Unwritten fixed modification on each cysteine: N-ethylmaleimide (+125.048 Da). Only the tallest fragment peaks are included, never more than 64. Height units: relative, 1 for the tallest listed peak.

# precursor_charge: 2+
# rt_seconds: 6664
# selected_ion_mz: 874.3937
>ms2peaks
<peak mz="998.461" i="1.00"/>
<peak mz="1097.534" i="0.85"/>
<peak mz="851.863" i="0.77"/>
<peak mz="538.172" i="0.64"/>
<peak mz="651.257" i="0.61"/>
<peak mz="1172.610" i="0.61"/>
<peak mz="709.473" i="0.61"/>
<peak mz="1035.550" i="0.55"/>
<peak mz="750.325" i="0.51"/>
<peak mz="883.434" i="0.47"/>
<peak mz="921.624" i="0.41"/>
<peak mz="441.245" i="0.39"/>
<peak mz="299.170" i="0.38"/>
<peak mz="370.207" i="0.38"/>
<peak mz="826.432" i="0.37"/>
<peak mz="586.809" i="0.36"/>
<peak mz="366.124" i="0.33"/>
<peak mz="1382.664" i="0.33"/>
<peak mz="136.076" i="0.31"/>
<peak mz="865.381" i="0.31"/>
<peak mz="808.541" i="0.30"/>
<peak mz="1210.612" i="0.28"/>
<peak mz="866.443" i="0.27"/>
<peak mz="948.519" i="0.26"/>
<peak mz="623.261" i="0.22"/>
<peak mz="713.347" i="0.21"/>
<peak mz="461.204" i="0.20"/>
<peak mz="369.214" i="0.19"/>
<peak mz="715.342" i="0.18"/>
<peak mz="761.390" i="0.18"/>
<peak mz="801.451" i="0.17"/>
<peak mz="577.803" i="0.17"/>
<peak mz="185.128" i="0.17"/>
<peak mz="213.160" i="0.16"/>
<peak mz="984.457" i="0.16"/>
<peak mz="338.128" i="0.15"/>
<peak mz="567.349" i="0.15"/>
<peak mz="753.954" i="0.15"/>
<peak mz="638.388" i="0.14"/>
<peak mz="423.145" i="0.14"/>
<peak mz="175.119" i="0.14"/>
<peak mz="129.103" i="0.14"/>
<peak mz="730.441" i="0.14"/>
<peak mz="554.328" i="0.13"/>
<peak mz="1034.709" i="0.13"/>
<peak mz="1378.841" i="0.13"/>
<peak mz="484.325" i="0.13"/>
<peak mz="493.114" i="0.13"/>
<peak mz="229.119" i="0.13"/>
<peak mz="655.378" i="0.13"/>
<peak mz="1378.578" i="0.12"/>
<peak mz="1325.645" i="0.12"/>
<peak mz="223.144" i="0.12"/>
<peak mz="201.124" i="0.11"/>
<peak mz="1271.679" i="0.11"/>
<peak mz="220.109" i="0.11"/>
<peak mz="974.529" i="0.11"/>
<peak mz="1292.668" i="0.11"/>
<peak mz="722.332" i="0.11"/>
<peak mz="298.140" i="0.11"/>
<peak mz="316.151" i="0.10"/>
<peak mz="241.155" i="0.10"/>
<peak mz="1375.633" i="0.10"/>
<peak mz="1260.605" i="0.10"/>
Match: CHGDLVDCTLAAGGR[+10.0083] [99%]
Mods: a heavy SILAC label on R15; Molecular formula: C65[13C]6H112N18[15N]4O25S2; Monoisotopic mass: 1746.7693 Da; Error: +2.0 ppm; Intensity explained: 48%; Backbone bonds with an ion: 12 of 14; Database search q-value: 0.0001; Species: Drosophila melanogaster; Observed mass: 1746.773 Da
Peak assignments: [(998.461, "y9"), (1097.534, "y10"), (538.172, "b4"), (651.257, "b5"), (750.325, "b6"), (883.434, "y8"), (441.245, "y5"), (299.170, "y3"), (370.207, "y4"), (366.124, "b2"), (1382.664, "y13"), (865.381, "precursor-H2O(2+)"), (1210.612, "y11"), (623.261, "a5"), (185.128, "y1"), (213.160, "int. LV"), (338.128, "a2"), (423.145, "b3"), (554.328, "y6"), (229.119, "int. DL"), (655.378, "y7"), (1378.578, "b11"), (1325.645, "y12"), (201.124, "int. DL-CO"), (722.332, "a6")]

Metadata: The specimen is from Drosophila melanogaster. Sample conditions: strain: S2R+; material: cells; silac mix: Hakai knockdown (heavy) vs lacZ control knockdown (light), forward. Digestion was done with trypsin. The instrument was Q Exactive Plus, and the fragmentation method was HCD.